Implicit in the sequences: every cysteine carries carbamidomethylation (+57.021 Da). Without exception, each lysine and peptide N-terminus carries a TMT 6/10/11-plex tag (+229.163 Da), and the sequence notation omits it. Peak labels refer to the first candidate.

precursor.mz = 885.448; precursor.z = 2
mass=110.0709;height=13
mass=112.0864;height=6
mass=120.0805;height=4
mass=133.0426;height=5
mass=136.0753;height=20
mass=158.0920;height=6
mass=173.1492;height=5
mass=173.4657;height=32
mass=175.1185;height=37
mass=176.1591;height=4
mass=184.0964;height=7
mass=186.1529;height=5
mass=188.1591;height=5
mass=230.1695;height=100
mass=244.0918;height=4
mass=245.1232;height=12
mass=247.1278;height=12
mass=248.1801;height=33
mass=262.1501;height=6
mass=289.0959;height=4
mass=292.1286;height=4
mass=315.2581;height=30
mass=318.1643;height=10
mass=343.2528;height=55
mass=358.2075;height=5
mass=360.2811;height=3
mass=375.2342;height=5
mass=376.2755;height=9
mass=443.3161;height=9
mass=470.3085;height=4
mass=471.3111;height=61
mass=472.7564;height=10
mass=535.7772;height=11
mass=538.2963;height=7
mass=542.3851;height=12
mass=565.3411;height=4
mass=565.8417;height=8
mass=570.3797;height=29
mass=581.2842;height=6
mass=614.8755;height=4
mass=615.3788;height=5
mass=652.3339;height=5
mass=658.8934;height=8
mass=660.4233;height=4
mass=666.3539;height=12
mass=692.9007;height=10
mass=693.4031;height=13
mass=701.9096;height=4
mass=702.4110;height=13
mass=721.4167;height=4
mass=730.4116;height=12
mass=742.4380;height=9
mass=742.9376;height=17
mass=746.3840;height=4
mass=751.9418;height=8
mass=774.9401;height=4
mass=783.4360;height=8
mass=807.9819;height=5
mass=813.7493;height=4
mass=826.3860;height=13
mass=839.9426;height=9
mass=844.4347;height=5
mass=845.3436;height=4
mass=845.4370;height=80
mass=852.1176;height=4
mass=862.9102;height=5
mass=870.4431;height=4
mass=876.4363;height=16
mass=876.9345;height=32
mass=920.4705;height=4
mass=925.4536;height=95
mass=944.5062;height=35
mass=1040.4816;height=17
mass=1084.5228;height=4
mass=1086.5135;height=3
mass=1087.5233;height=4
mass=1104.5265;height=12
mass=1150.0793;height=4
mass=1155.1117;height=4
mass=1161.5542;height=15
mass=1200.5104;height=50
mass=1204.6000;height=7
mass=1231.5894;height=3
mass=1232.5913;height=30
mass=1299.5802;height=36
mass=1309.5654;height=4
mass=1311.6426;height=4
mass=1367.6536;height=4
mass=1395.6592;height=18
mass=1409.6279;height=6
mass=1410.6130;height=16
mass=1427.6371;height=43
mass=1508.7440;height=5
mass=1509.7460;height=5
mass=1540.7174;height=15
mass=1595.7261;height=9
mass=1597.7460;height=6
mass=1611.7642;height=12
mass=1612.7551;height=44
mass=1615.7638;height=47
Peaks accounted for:
y1 +R 175.1185
y2 +S 262.1501
y3 +L 375.2342
y4 +Y 538.2963
y6 +GA 666.3539
y7 +C 826.3860
y8 +V 925.4536
y9 +D 1040.4816
y10 +C 1200.5104
y11 +V 1299.5802
y12 +Q 1427.6371
b1 +L 343.2528
b2 +Q 471.3111
b3 +V 570.3797
b4 +C 730.4116
b5 +D 845.4370
b6 +V 944.5062
b7 +C 1104.5265
b8 +G 1161.5542
b9 +A 1232.5913
b10 +Y 1395.6592
b11 +L 1508.7440
y1-NH3 158.0920
y2-NH3 245.1232
y3-NH3 358.2075
y12-H2O 1409.6279
y12-NH3 1410.6130
a1 315.2581
a2 443.3161
a3 542.3851
a4 702.4110
a9 1204.6000
a10 1367.6536
p-H2O++ 876.4363
p-NH3++ 876.9345
internal-CGA 289.0959
internal-GAY 292.1286
imm R-NH3 112.0864
imm C(cam) 133.0426
imm Y 136.0753
tag ion 230.1695
b11 M+1 1509.7460
Interpretation: LQVCDVCGAYLSR
Match probability: 99%
Other possibilities: none
Elemental formula: C72[13C]4H125N20[15N]O23S2; Calculated mass: 1768.8803 Da; Intensity explained: 66%; Bond coverage: 12 of 12; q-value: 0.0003; Protein's organism: Chaetomium thermophilum; Neutral mass: 1768.881 Da; Order taken from the database: none

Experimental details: The sample was prepared from Thermochaetoides thermophila. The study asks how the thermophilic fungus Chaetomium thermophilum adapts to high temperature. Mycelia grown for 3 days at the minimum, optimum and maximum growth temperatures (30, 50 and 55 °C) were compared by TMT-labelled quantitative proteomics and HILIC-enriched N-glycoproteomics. The enzyme used for digestion was trypsin. Instrument: Q Exactive Plus (fragmentation by HCD).